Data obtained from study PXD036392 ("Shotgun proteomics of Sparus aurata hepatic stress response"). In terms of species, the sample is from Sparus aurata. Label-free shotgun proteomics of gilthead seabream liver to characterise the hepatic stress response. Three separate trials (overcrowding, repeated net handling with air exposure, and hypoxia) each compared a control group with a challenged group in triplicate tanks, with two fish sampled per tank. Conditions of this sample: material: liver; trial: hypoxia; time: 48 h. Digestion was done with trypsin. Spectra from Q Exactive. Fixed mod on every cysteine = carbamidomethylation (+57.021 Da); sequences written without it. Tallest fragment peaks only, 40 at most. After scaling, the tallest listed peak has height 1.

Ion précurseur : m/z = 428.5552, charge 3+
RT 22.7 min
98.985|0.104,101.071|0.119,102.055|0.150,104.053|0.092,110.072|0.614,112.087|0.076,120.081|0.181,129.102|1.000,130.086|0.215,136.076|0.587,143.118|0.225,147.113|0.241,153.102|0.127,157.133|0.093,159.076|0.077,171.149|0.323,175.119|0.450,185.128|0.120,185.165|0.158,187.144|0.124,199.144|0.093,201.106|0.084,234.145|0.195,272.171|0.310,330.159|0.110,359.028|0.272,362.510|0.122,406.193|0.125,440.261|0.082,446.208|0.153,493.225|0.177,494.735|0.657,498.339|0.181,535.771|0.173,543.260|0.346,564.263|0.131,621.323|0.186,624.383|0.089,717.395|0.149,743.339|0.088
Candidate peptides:
* VVPPMGEEGGRR (prob. 0.90)
Modified residues: none
Chemical formula: C53H90N18O17S
Calculated monoisotopic mass: 1282.6452 Da
Bond coverage: 4 of 11
Source protein: La ribonucleoprotein 1B (larp1b, A0A671XEP1)
Organism: Sparus aurata
Precursor neutral mass: 1282.644 Da
Residues whose order the peaks leave open: M5-R11
Interpreted peaks: y1 175.119, y8^2 446.208, y9^2 494.735, y9^3 330.159, y10^2 543.260, y10^3 362.510, b2 199.144, y7-NH3 743.339, a2 171.149, immonium E 102.055, immonium M 104.053, immonium R-NH3 112.087